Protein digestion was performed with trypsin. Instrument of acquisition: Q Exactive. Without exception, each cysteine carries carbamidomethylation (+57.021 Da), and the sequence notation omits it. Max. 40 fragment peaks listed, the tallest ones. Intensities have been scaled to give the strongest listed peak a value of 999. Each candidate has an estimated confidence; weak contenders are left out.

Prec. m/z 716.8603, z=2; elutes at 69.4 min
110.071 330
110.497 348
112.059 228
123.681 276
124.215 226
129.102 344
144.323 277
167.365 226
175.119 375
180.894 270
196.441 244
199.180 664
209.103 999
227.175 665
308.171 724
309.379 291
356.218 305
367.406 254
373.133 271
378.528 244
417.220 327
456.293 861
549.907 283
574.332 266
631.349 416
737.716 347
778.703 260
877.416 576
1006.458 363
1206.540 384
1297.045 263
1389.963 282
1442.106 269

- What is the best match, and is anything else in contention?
  LLEAEDMTLNQR
Conf.: secure
Could also be: none in contention

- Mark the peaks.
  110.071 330 ?
110.497 348 ?
112.059 228 ?
123.681 276 ?
124.215 226 ?
129.102 344 ?
144.323 277 ?
167.365 226 ?
175.119 375 y(1)
180.894 270 ?
196.441 244 ?
199.180 664 a(2)
209.103 999 ?
227.175 665 b(2)
308.171 724 ?
309.379 291 ?
356.218 305 b(3)
367.406 254 ?
373.133 271 ?
378.528 244 ?
417.220 327 y(3)
456.293 861 ?
549.907 283 ?
574.332 266 ?
631.349 416 y(5)
737.716 347 ?
778.703 260 ?
877.416 576 y(7)
1006.458 363 y(8)
1206.540 384 y(10)
1297.045 263 ?
1389.963 282 ?
1442.106 269 ?

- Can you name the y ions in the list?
  y1, y3, y5, y7, y8 and y10.

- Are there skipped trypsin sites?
  The peptide contains none.

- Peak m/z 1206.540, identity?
  The ion observed at m/z 1206.540 is y(10). It represents the last 10 residues (EAEDMTLNQR), charge 1+.

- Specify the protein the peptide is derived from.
  Extended synaptotagmin 2 (ESYT2, A0A671Z2Z0), residues 571 to 582.